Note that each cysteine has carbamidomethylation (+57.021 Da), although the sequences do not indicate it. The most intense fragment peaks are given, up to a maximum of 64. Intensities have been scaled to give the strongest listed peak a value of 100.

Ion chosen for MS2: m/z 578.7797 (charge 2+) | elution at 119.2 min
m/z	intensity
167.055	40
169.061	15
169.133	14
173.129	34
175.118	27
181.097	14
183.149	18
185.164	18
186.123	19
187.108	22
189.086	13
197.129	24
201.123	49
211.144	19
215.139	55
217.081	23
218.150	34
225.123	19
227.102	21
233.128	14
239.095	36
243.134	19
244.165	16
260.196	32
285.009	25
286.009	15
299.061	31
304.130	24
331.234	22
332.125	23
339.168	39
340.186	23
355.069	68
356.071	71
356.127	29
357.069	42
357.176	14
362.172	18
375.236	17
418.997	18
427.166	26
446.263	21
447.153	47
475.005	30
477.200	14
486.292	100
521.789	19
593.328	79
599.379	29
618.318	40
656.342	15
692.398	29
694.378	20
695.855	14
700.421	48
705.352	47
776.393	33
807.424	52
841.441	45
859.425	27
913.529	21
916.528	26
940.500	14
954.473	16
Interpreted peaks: 218.150 is y2 +AK, 331.234 is y3 +I, 446.263 is y4 +D, 593.328 is y5 +F, 692.398 is y6 +V, 807.424 is y7 +D, 201.123 is y2-17, 169.061 is b2-18, 332.125 is b3-18, 447.153 is b4-18
Interpretation: EGYDVFDIAK
How sure: 99%
Formula: C53H77N11O18
Calculated monoisotopic mass: 1155.5448 Da
Intensity explained: 20%
Cleavages seen: 6 of 9
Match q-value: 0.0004
Taxon: Aquifex aeolicus
Measured neutral mass: 1155.545 Da
Order not shown by the fragments: E1-Y3, A9-K10
Probable co-eluting peptide: DFKPLEEVASGGELSR (3+), giving 175.118 is y1, 375.236 is y3, 618.318 is y6, 705.352 is y7, 776.393 is y8, 859.425 is b7

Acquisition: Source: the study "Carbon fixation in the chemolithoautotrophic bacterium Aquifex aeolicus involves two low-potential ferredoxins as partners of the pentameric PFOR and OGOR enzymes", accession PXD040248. The sample analysed here came from Aquifex aeolicus. Cells lysed, total soluble and membrane proteins solubilised in 5% SDS, trypsin digested on S-Trap micro columns; nano-LC C18 (EASY-spray) on Q Exactive Plus, top-10 data-dependent acquisition, Proteome Discoverer/Sequest search. Conditions of this sample: strain: VF5; material: cells; medium: SME mineral medium with thiosulfate under H2/CO2; time: late exponential phase; extract: total protein extract (5% SDS), S-Trap digestion. The peptides result from digestion with trypsin. Fragmentation method: HCD.